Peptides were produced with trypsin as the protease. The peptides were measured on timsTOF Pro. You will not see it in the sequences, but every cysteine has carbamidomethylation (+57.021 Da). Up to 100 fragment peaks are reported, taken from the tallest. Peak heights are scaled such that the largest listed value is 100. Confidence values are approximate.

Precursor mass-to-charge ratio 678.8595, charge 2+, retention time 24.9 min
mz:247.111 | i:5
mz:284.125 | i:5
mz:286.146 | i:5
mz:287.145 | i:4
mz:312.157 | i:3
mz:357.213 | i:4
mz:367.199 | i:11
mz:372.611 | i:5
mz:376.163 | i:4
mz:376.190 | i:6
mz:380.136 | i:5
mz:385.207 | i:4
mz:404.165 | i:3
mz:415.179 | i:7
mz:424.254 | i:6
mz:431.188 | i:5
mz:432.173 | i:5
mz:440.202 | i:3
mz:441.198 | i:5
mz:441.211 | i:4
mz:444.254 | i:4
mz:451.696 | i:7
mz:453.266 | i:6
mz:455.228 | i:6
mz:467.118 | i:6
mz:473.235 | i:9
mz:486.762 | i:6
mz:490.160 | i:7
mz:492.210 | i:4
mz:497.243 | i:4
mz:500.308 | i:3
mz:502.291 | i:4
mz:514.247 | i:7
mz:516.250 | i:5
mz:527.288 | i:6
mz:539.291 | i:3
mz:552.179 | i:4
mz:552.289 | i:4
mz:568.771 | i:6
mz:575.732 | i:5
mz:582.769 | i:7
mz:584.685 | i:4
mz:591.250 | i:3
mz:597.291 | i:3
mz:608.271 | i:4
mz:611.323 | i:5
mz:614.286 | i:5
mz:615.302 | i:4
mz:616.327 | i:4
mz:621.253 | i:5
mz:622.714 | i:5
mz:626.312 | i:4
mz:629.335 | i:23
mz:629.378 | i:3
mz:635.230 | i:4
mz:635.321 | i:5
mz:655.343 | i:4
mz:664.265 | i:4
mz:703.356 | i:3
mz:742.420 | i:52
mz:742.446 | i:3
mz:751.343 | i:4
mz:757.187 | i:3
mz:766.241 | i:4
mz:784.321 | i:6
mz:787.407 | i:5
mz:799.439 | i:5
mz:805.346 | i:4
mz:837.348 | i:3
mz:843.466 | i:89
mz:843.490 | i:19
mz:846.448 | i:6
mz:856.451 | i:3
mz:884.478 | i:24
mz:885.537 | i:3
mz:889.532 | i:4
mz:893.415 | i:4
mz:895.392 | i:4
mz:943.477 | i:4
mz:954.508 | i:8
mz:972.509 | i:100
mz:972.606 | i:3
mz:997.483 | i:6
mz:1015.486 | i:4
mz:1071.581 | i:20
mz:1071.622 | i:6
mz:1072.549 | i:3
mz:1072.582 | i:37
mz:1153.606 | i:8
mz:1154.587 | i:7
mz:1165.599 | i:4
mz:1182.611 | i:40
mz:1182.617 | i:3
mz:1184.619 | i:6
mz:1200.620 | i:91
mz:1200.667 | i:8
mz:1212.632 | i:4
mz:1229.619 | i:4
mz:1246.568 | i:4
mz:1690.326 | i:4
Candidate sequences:
#1 GVEVETIRPGDGK	99%
Modifications: none
Molecular formula: C57H97N17O21
Cleavages seen: 7 of 12
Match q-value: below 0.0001
Protein: peptidylprolyl isomerase (LOC116045935, A0A8C9WPS8)
Residues: 2-14
Precursor neutral mass: 1355.704 Da
Residues whose order the peaks leave open: G1-V2, P9-K13
Assigned peaks: 473.235 = y5+; 629.335 = y6+ +R; 742.420 = y7+ +I; 843.466 = y8+ +T; 972.509 = y9+ +E; 486.762 = y9++; 1071.581 = y10+ +V; 1200.620 = y11+ +E; 385.207 = b4+; 514.247 = b5+ +E; 615.302 = b6+ +T; 884.478 = b8+ +IR; 455.228 = y5-H2O+; 611.323 = y6-H2O+; 954.508 = y9-H2O+; 527.288 = y10-H2O++; 1182.611 = y11-H2O+; 367.199 = b4-H2O+; 597.291 = b6-H2O+; 357.213 = a4+